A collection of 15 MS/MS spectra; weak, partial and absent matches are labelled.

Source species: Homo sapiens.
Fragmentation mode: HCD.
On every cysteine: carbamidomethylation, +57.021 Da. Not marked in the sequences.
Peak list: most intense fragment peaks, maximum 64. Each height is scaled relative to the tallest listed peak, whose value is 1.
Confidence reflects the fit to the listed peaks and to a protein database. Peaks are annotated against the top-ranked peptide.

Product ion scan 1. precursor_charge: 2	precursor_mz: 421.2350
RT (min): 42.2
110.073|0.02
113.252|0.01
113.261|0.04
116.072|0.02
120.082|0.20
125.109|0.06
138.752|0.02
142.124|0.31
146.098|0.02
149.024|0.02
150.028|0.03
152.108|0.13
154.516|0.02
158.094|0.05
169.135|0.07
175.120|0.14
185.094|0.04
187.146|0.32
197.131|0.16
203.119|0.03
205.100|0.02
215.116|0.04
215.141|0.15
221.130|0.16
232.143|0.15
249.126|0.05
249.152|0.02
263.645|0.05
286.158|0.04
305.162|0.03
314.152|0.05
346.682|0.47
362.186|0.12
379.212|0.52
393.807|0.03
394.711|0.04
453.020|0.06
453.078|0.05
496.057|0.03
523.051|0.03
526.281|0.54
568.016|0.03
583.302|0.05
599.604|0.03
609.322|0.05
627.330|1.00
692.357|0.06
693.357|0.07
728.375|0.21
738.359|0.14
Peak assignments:
- Imm-F, 120.082
- y1-17, 158.094
- y1, 175.120
- a2, 187.146
- b2-18, 197.131
- internal FG, 205.100
- y2-17, 215.116
- b2, 215.141
- internal TF-28, 221.130
- y2, 232.143
- internal TF, 249.126
- y4^2+, 263.645
- y5-18^2+, 305.162
- y3-17, 362.186
- y3, 379.212
- y4, 526.281
- y5-18, 609.322
- y5, 627.330
- y6, 728.375
Best match: LTTFFGR
Confidence: near certain
Protein: Leukosialin (SPN, P16150)
Residues whose order the peaks leave open: none

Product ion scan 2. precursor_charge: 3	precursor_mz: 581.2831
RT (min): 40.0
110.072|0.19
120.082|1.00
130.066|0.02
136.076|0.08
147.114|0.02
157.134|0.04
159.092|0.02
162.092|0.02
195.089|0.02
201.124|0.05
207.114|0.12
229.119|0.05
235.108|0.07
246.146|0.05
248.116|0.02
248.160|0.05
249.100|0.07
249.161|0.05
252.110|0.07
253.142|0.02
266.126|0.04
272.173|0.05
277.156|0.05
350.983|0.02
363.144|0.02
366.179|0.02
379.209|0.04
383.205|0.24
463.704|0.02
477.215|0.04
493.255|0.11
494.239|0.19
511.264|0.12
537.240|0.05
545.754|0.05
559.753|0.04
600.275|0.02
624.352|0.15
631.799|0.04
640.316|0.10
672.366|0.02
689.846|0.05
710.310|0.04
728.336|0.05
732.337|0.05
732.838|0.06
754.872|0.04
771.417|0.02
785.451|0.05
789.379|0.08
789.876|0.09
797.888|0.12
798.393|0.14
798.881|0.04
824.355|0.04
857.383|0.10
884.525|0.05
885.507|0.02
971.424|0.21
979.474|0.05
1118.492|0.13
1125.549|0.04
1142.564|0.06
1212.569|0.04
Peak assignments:
- Imm-H, 110.072
- Imm-F, 120.082
- internal HG, 195.089
- a2, 207.114
- y2-17, 229.119
- b2, 235.108
- y2, 246.146
- internal HN, 252.110
- internal QH, 266.126
- y3-17, 366.179
- internal IQH, 379.209
- y3, 383.205
- b9-18^2+, 477.215
- y4-18, 493.255
- y4-17, 494.239
- y4, 511.264
- b10^2+, 559.753
- b5, 600.275
- y5, 624.352
- y11-17^2+, 631.799
- y11^2+, 640.316
- y12^2+, 689.846
- b7, 728.336
- y6, 771.417
- y14-17^2+, 789.379
- y14-17^2+ M+1, 789.876
- y14^2+, 797.888
- y14^2+ M+1, 798.393
- b8, 857.383
- b9, 971.424
- b10, 1118.492
- y10-17, 1125.549
- y10, 1142.564
Best match: FSEVHGAENFIQHNL
Confidence: near certain
Protein: Lysophosphatidic acid receptor 6 (LPAR6, P43657)
Residues whose order the peaks leave open: G6-A7, N14-L15

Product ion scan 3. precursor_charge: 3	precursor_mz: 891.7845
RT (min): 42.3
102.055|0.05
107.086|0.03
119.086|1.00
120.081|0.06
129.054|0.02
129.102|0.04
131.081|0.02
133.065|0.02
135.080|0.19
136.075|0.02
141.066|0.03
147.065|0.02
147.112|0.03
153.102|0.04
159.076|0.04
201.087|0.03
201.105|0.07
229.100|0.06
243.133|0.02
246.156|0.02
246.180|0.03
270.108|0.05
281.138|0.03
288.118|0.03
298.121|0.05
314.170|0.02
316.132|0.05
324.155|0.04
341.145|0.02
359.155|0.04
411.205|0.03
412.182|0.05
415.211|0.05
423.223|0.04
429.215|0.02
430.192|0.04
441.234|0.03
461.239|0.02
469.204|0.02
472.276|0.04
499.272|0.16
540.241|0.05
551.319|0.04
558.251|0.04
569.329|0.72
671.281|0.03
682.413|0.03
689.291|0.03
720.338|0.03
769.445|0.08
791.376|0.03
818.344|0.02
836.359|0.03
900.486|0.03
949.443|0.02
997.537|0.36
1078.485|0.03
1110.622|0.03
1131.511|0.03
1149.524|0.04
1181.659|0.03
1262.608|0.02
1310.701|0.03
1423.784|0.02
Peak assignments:
- Imm-E, 102.055
- Imm-F, 120.081
- y1-18, 129.102
- y1, 147.112
- y2, 246.180
- internal GTE-18, 270.108
- internal GTE, 288.118
- internal PMS-18, 298.121
- internal LEA, 314.170
- internal PMS, 316.132
- internal PPE, 324.155
- internal GTEA, 359.155
- internal PPEV, 423.223
- internal IPMS, 429.215
- internal FLEA, 461.239
- y4, 472.276
- y9^2+, 499.272
- y5-18, 551.319
- y5, 569.329
- y6, 682.413
- y7, 769.445
- y8, 900.486
- y9, 997.537
- y10, 1110.622
- y11, 1181.659
- y12, 1310.701
- y13, 1423.784
Best match: (+42.01)-DEKGTEAAGAMFLEAIPMSIPPEVK
Confidence: very likely
Protein: Alpha-1-antitrypsin (SERPINA1, P01009)
Residues whose order the peaks leave open: D1-F12, P22-E23

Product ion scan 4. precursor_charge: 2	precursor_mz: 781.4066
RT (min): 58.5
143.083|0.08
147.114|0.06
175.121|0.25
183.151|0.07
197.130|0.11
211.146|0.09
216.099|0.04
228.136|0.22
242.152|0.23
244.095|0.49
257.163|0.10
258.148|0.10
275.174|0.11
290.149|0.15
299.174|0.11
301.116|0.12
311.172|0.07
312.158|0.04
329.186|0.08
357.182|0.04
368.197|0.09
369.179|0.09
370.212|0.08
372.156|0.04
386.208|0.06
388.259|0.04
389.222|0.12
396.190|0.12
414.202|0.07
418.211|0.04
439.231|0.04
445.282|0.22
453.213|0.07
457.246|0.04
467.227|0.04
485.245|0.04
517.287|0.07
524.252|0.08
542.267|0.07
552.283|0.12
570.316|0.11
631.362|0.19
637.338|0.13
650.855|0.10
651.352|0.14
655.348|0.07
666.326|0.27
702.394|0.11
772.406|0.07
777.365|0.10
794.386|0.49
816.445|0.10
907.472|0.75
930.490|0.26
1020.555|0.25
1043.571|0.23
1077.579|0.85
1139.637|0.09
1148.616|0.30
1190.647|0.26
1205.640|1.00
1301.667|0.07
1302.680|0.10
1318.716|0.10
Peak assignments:
- y1, 175.121
- a3, 216.099
- internal LQ, 242.152
- b3, 244.095
- y2, 290.149
- internal LGAG, 299.174
- a4, 329.186
- b4, 357.182
- a5, 386.208
- y3, 389.222
- b5-18, 396.190
- b5, 414.202
- a6, 457.246
- b6-18, 467.227
- b6, 485.245
- b7-18, 524.252
- b7, 542.267
- y4, 552.283
- b8-18, 637.338
- y12-18^2+, 650.855
- y12-17^2+, 651.352
- b8, 655.348
- y5, 666.326
- precursor-18^2+, 772.406
- y6-17, 777.365
- y6, 794.386
- y7, 907.472
- y8, 1020.555
- y9, 1077.579
- y10, 1148.616
- y11, 1205.640
- y12, 1318.716
Best match: GDALGAGLLQNYVDR
Confidence: near certain
Protein: Neutral amino acid transporter B(0) (SLC1A5, Q15758)
Residues whose order the peaks leave open: G1-A3

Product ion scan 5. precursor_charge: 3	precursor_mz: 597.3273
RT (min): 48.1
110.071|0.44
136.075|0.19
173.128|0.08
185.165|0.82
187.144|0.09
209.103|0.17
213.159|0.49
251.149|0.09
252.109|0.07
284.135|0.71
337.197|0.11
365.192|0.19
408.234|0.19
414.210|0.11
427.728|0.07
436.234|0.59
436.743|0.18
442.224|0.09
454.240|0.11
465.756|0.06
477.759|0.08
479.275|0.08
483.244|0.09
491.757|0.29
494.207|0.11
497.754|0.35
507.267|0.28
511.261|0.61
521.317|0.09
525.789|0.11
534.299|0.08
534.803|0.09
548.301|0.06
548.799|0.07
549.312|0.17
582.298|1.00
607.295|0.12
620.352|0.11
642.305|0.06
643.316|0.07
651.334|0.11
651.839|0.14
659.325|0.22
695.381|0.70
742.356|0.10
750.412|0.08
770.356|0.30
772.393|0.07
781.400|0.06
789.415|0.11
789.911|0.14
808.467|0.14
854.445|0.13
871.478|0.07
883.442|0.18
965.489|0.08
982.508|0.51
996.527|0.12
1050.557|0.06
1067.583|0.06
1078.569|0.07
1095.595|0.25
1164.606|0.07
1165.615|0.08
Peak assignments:
- Imm-H, 110.071
- Imm-Y, 136.075
- a2, 185.165
- internal HA, 209.103
- b2, 213.159
- internal LH, 251.149
- internal HN, 252.109
- y3, 284.135
- internal LHN, 365.192
- internal YLH, 414.210
- b7^2+, 427.728
- y5, 454.240
- b8-17^2+, 483.244
- b8^2+, 491.757
- internal HNNQ, 494.207
- y6, 511.261
- y11^2+, 525.789
- b9^2+, 548.301
- b9^2+ M+1, 548.799
- y7, 582.298
- y13^2+, 651.334
- y13^2+ M+1, 651.839
- y8, 695.381
- y15^2+, 789.415
- y15^2+ M+1, 789.911
- y9, 808.467
- b7, 854.445
- b8-17, 965.489
- b8, 982.508
- y11, 1050.557
- b9-17, 1078.569
- b9, 1095.595
- y12, 1164.606
- y12 M+1, 1165.615
Best match: VLYLHNNQLLAGGLHAG
Confidence: near certain
Protein: Interleukin-36 receptor antagonist protein (IL36RN, Q9UBH0)
Residues whose order the peaks leave open: V1-L2, Y3-L4, G13-L14, H15-G17

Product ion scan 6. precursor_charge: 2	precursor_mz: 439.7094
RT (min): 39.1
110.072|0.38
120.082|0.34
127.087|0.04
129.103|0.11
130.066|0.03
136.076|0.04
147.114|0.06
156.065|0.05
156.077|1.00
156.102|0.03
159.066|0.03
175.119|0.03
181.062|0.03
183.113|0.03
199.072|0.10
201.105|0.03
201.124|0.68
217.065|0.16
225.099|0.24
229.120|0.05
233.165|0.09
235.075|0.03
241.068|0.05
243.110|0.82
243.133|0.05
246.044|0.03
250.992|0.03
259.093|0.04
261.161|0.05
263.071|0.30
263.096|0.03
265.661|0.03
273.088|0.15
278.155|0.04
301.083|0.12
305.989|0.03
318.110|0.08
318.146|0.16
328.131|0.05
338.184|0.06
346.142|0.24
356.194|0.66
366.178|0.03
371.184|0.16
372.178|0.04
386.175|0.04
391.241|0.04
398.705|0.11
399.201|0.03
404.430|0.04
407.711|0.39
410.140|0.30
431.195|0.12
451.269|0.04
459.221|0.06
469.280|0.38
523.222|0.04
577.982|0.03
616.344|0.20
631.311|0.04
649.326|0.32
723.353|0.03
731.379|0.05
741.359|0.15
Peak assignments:
- Imm-H, 110.072
- Imm-F, 120.082
- y1, 156.077
- internal LS-18, 183.113
- b2-64, 199.072
- internal LS, 201.124
- y2-18, 225.099
- internal FI-28, 233.165
- a2, 235.075
- y2, 243.110
- internal FI, 261.161
- b2, 263.071
- y3-18, 338.184
- b3-64, 346.142
- y3, 356.194
- precursor-64^2+, 407.711
- b3, 410.140
- precursor-17^2+, 431.195
- y4-18, 451.269
- y4, 469.280
- b4, 523.222
- y5, 616.344
- y6, 731.379
Best match: M(+15.99)DFILSH
Confidence: near certain
Protein: UDP-glucose:glycoprotein glucosyltransferase 1 (UGGT1, Q9NYU2)
Residues whose order the peaks leave open: none

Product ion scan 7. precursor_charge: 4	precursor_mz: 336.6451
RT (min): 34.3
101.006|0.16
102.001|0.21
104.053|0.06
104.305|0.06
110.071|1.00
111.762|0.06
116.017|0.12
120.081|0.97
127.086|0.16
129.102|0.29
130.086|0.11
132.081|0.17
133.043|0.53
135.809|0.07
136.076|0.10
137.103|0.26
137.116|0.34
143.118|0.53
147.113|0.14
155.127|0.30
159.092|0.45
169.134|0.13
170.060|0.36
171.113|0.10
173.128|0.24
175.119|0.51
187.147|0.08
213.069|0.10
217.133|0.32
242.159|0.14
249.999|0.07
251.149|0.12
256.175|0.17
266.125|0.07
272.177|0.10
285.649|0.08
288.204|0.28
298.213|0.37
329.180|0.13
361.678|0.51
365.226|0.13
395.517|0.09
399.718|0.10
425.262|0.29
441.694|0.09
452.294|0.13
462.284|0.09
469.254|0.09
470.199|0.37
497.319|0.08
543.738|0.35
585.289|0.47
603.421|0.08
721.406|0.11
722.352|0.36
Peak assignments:
- Imm-H, 110.071
- Imm-F, 120.081
- a1, 133.043
- y1, 175.119
- internal HL, 251.149
- y2, 288.204
- y5^2+, 361.678
- y3, 425.262
- y6^2+, 441.694
- y7^2+, 470.199
- y8^2+, 543.738
- y4, 585.289
- y5, 722.352
Best match: CPFGCHCHLR
Confidence: near certain
Protein: Biglycan (BGN, P21810)
Residues whose order the peaks leave open: C1-P2

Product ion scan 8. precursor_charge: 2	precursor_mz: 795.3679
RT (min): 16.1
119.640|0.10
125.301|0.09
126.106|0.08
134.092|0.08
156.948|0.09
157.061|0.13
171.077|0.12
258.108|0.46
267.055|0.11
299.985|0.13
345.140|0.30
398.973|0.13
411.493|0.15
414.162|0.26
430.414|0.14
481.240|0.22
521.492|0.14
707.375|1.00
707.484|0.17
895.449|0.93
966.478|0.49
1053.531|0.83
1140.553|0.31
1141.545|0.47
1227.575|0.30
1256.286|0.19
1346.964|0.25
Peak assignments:
- b2-18, 157.061
- b3-18, 258.108
- b4-18, 345.140
- y7, 707.375
- y9, 895.449
- y10, 966.478
- y11, 1053.531
- y12, 1140.553
- y13, 1227.575
Best match: SSTSSSSATSPASASFK
Confidence: very likely
Protein: Nuclear receptor subfamily 4immunitygroup A member 1 (NR4A1, P22736)
Residues whose order the peaks leave open: S1-S4, T9-S10, P11-K17

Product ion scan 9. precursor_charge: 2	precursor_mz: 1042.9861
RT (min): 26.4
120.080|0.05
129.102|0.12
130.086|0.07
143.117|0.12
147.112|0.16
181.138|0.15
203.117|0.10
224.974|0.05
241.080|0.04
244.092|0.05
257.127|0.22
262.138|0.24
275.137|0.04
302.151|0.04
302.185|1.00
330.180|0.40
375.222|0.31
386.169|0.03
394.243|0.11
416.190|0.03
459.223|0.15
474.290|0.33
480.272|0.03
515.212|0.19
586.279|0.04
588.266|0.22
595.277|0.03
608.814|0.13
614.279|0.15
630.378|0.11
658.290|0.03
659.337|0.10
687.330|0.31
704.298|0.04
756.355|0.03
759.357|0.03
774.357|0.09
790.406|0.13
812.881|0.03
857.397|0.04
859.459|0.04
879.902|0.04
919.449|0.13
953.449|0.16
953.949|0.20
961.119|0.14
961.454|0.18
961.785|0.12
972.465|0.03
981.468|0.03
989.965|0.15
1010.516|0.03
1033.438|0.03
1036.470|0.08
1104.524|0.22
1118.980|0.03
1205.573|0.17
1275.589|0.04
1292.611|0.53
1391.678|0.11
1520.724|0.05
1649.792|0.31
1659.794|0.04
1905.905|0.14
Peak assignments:
- Imm-F, 120.080
- y1-18, 129.102
- y1-17, 130.086
- y1, 147.112
- y2, 262.138
- y3, 375.222
- y4, 474.290
- y6, 630.378
- y13-18^2+, 687.330
- y7, 790.406
- y8, 919.449
- y10, 1104.524
- y11, 1205.573
- y12-17, 1275.589
- y12, 1292.611
- y13, 1391.678
- y14, 1520.724
Best match: (+42.01)-M(+15.99)FVEEVSTGQECGVVLDK
Confidence: very likely
Protein: Alanine--tRNA ligase, cytoplasmic (AARS1, P49588)
Residues whose order the peaks leave open: M1-E4, G9-Q10, G13-V14

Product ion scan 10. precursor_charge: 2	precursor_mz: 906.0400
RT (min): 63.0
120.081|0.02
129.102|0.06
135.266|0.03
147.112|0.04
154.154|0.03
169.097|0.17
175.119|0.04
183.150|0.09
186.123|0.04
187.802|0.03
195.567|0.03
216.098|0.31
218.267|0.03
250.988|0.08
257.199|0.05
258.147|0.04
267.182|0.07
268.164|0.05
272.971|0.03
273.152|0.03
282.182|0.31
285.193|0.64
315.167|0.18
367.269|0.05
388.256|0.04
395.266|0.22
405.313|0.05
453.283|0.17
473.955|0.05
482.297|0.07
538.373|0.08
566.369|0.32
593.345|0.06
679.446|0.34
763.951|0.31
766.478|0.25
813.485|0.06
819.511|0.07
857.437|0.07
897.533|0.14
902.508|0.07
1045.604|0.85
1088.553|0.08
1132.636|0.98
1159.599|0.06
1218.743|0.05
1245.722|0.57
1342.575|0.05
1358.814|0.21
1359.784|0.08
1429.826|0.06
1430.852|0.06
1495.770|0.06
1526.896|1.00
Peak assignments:
- b2-17, 169.097
- y1, 175.119
- b2, 186.123
- a3, 257.199
- b3-18, 267.182
- b3-17, 268.164
- internal PAL, 282.182
- b3, 285.193
- internal PALL, 395.266
- b5, 453.283
- internal PALLS, 482.297
- a6, 538.373
- b6, 566.369
- y5, 593.345
- b7, 679.446
- y14^2+, 763.951
- b8, 766.478
- y15^2+, 813.485
- y7, 819.511
- precursor-17^2+, 897.533
- y9, 1045.604
- y10, 1132.636
- b12, 1218.743
- y11, 1245.722
- y12, 1358.814
- y13, 1429.826
- y14, 1526.896
Best match: KGVPALLSPELLYALAR
Confidence: near certain
Protein: Fucose mutarotase (FUOM, A2VDF0)
Residues whose order the peaks leave open: K1-G2, P9-E10, Y13-A16

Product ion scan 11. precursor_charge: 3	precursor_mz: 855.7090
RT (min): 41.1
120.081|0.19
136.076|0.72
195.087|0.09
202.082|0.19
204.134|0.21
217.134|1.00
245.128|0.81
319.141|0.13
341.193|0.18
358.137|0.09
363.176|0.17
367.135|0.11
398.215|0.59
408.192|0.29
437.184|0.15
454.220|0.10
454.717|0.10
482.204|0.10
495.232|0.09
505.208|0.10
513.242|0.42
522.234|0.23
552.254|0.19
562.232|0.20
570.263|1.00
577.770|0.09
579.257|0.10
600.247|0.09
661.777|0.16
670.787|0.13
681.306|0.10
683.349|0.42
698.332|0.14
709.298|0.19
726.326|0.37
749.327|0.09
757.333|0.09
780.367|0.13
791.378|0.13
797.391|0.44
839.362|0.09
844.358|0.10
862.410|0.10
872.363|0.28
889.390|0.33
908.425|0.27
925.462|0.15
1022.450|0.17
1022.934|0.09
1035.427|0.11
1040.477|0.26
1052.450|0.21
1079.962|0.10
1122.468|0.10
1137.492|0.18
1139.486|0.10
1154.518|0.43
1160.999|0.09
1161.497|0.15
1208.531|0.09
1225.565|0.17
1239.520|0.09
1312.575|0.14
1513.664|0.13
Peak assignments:
- Imm-F, 120.081
- Imm-Y, 136.076
- internal GH, 195.087
- internal SN, 202.082
- y2, 204.134
- a2, 217.134
- b2, 245.128
- internal NGF, 319.141
- y3, 341.193
- internal NDQ, 358.137
- internal GN(+0.98)GH, 367.135
- y4, 398.215
- b3, 408.192
- y9-17^2+, 454.717
- internal FYNG, 482.204
- b4-17, 505.208
- y5, 513.242
- b4, 522.234
- b5-17, 562.232
- y6, 570.263
- b5, 579.257
- y7, 683.349
- a6, 698.332
- b6-17, 709.298
- b6, 726.326
- y15^2+, 757.333
- y8-17, 780.367
- y8, 797.391
- b7-17, 872.363
- b7, 889.390
- y9-17, 908.425
- y19^2+, 1022.450
- b8-17, 1035.427
- y10, 1040.477
- b8, 1052.450
- b9-17, 1122.468
- y11-17, 1137.492
- b9, 1139.486
- y11, 1154.518
- y21^2+, 1160.999
- y21^2+ M+1, 1161.497
- y12-17, 1208.531
- y12, 1225.565
- y15, 1513.664
Best match: PFYNGFYYSNSANDQNLGN(+0.98)GHGK
Confidence: near certain
Protein: Hyaluronan and proteoglycan link protein 3 (HAPLN3, Q96S86)
Residues whose order the peaks leave open: P1-F2, N10-S11, D14-Q15, G22-K23

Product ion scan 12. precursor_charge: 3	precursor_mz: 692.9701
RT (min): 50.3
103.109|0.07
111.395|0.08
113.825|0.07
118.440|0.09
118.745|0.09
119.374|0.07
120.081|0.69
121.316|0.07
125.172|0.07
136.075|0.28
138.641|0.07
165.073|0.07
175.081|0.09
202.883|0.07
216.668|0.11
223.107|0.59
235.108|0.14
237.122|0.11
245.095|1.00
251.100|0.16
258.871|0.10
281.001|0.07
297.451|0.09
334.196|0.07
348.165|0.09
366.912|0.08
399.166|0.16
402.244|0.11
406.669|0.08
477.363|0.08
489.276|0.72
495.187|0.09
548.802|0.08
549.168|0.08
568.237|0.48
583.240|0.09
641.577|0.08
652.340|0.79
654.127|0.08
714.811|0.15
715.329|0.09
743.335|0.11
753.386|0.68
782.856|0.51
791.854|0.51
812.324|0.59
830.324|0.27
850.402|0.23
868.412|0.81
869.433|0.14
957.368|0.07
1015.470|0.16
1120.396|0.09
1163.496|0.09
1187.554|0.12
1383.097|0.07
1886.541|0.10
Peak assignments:
- Imm-F, 120.081
- Imm-Y, 136.075
- a2, 223.107
- internal PM(+15.99), 245.095
- b2, 251.100
- internal PM(+15.99)PG, 399.166
- y3, 402.244
- y4, 489.276
- b4, 495.187
- y5, 652.340
- y13^2+, 714.811
- y14^2+, 743.335
- y6, 753.386
- y15-18^2+, 782.856
- y15^2+, 791.854
- y7-18, 850.402
- y7, 868.412
- y8, 1015.470
- y10, 1187.554
Best match: SYPM(+15.99)PGPSGGDFDTYSNIR
Confidence: near certain
Protein: Mucin-5B (MUC5B, Q9HC84)
Residues whose order the peaks leave open: S1-Y2, P3-M4, P7-G9, G10-D11, N17-R19

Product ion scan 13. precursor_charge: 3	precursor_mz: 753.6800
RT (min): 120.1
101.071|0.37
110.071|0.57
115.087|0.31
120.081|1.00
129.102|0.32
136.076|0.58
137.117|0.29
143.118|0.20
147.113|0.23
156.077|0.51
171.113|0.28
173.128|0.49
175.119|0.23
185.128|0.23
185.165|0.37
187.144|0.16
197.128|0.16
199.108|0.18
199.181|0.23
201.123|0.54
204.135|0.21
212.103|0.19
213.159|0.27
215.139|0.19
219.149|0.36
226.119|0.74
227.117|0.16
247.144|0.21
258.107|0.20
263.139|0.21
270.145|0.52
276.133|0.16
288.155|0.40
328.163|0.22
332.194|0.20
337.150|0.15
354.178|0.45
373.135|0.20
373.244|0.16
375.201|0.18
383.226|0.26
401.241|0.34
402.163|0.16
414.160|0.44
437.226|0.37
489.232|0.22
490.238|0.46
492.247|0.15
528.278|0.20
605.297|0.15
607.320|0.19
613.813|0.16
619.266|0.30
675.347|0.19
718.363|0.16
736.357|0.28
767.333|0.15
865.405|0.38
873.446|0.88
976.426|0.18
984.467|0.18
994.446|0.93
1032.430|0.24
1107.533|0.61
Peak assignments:
- Imm-Q, 101.071
- Imm-H, 110.071
- Imm-F, 120.081
- y1, 156.077
- a2, 219.149
- y2, 227.117
- b2, 247.144
- y3, 328.163
- internal PQQ, 354.178
- internal QED, 373.135
- b3, 375.201
- internal DPNS, 414.160
- y8^2+, 437.226
- y9-18^2+, 492.247
- y5, 528.278
- y11-17^2+, 605.297
- y11^2+, 613.813
- b5, 619.266
- y6, 675.347
- y8, 873.446
- y9-17, 984.467
- b9, 1032.430
Best match: VFQEDPNSDPQQPTFSLTAH at M+1
Confidence: toss-up
Competing matches: VFQEDPN(+0.98)SDPQQPTFSLTAH (long shot); VFQEDPNSDPQQ(+0.98)PTFSLTAH (long shot); VFQEDPNSDPQ(+0.98)QPTFSLTAH (long shot)
Protein: Probable cytosolic iron-sulfur protein assembly protein CIAO1 (CIAO1, O76071)

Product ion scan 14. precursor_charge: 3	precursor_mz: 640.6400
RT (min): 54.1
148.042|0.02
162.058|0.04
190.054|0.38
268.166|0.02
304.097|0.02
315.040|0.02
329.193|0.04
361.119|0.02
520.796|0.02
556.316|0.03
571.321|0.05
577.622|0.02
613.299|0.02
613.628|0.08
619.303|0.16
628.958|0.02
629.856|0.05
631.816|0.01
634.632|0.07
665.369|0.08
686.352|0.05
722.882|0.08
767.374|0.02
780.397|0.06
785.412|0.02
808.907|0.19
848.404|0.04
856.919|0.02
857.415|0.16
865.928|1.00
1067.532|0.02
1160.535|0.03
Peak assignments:
- a1, 162.058
- b1, 190.054
- b2, 304.097
- b3, 361.119
- y9^2+, 520.796
- y10^2+, 556.316
- y16^3+, 577.622
- precursor-64^3+, 619.303
- y11^2+, 629.856
- precursor-18^3+, 634.632
- y12^2+, 665.369
- y13^2+, 722.882
- y14^2+, 780.397
- y15^2+, 808.907
- y16-18^2+, 856.919
- y16-17^2+, 857.415
- y16^2+, 865.928
Best match: (+42.01)-M(+15.99)NGDDAFARRPRAGSQI
Confidence: very likely
Protein: Putative protein SSX9 (SSX9P, Q7RTT3)
Residues whose order the peaks leave open: R9-I17

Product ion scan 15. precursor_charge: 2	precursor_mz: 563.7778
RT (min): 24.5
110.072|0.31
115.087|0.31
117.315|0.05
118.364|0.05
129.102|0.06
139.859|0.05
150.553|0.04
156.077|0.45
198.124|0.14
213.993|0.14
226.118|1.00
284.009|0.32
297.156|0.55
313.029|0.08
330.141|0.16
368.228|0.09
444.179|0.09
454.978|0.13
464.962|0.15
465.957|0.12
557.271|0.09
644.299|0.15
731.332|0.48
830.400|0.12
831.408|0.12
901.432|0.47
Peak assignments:
- Imm-H, 110.072
- y1, 156.077
- a2, 198.124
- b2, 226.118
- b3, 297.156
- y3, 330.141
- y4, 444.179
- y5, 557.271
- y6, 644.299
- y7, 731.332
- y8, 830.400
- y8 M+1, 831.408
- y9, 901.432
Best match: PQAVSSLNSSH
Confidence: near certain
Protein: AF4/FMR2 family member 4 (AFF4, Q9UHB7)
Residues whose order the peaks leave open: P1-Q2